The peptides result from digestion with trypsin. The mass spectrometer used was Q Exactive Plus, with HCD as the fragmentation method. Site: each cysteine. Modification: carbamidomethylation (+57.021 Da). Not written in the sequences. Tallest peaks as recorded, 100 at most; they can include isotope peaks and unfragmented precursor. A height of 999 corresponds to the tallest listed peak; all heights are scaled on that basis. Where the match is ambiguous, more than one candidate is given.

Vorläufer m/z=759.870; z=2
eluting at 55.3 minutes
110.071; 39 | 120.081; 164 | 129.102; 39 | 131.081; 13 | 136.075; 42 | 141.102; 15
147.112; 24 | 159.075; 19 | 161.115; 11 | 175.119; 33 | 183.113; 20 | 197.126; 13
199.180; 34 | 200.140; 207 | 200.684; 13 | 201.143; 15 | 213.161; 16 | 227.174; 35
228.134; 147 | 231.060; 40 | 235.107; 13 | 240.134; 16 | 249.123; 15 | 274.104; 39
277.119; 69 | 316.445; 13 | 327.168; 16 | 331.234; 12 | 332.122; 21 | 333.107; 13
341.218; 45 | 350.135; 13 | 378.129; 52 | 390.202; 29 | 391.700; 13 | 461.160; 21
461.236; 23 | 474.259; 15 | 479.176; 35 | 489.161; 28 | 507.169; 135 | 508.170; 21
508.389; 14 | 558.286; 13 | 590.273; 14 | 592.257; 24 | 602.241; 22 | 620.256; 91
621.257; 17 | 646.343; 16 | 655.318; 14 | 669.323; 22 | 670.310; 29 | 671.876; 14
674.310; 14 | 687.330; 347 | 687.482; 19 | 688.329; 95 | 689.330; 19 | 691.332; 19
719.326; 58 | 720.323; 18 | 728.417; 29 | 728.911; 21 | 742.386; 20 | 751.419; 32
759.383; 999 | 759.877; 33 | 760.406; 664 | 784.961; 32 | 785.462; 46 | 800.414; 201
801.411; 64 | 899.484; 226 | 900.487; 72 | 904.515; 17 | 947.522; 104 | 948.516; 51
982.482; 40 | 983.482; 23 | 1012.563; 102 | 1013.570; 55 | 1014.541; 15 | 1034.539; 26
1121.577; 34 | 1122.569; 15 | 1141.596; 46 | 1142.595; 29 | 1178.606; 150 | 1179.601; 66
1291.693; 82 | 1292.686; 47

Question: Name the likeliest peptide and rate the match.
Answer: N[+0.9840]DFEIVLPENAEK (confident, 98%)

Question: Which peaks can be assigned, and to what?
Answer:
120.08 → immonium F
129.10 → y1-H2O
147.11 → y1
213.16 → int IV
231.06 → b2
249.12 → int FE-CO
277.12 → int FE
350.14 → a3
378.13 → b3
390.20 → int FEI
391.70 → y7-H2O^2+
461.24 → y4
479.18 → a4
489.16 → b4-H2O
507.17 → b4
508.17 → b4 isotope
590.27 → y5
592.26 → a5
602.24 → b5-H2O
620.26 → b5
621.26 → b5 isotope
669.32 → y6-H2O
670.31 → y6-NH3
687.33 → y6
688.33 → y6 isotope
689.33 → y6 2nd isotope
691.33 → a6
719.33 → b6
720.32 → b6 isotope
800.41 → y7
801.41 → y7 isotope
899.48 → y8
900.49 → y8 isotope
1012.56 → y9
1013.57 → y9 isotope
1141.60 → y10
1142.60 → y10 isotope

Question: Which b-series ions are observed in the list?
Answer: b2, b3, b4, b5 and b6.

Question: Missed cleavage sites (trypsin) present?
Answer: No.